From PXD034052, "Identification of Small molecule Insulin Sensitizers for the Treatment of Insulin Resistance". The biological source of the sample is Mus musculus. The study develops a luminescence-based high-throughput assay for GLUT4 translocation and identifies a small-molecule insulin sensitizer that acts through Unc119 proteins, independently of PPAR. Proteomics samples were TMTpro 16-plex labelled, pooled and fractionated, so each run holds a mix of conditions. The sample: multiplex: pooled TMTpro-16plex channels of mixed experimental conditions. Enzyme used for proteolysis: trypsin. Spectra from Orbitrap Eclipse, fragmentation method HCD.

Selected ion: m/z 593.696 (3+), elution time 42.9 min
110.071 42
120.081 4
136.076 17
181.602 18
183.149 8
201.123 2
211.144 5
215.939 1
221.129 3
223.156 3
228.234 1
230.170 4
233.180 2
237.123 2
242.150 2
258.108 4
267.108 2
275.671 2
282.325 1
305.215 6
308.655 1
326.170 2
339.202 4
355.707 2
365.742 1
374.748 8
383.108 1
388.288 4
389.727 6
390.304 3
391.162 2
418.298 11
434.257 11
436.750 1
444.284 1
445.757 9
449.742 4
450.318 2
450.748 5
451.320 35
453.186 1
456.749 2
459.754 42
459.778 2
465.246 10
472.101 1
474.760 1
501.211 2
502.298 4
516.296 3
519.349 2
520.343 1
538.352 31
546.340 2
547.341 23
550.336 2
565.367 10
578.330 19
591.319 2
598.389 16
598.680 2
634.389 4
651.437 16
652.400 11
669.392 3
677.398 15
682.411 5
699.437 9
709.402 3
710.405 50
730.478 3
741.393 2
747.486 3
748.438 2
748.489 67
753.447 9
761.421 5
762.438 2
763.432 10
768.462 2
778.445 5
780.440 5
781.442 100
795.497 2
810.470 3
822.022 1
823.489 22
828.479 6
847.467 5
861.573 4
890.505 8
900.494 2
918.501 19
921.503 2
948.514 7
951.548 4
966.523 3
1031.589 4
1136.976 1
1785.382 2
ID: (tmtpro)-IFSEHLPLSK(tmtpro)
P(correct): 99%
Elemental formula: C71[13C]14H137N15[15N]4O21
Theoretical neutral mass: 1778.0588 Da
Intensity explained: 56%
Bonds covered: 9 of 9
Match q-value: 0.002
Organism: Mus musculus
Precursor neutral mass: 1778.066 Da
Termini: one end was not made by the enzyme
Stretches of unproven order: none
Fragment ions: immonium H 110.071, immonium F 120.081, internal LP-CO 183.149, internal LS 201.123, internal LP 211.144, internal EH 267.108, cleaved tag 305.215, y4-H2O++ 365.742, y4++ 374.748, a1 390.304, b1 418.298, b5-H2O++ 450.748, y1 451.320, b5++ 459.754, internal FSEH 501.211, b6++ 516.296, y2-H2O 520.343, y2 538.352, b2 565.367, b3-H2O 634.389, y3 651.437, b3 652.400, y4-H2O 730.478, y4 748.489, a4 753.447, b4-H2O 763.432, b4 781.442, y5 861.573, a5 890.505, b5-H2O 900.494, b5 918.501, b6 1031.589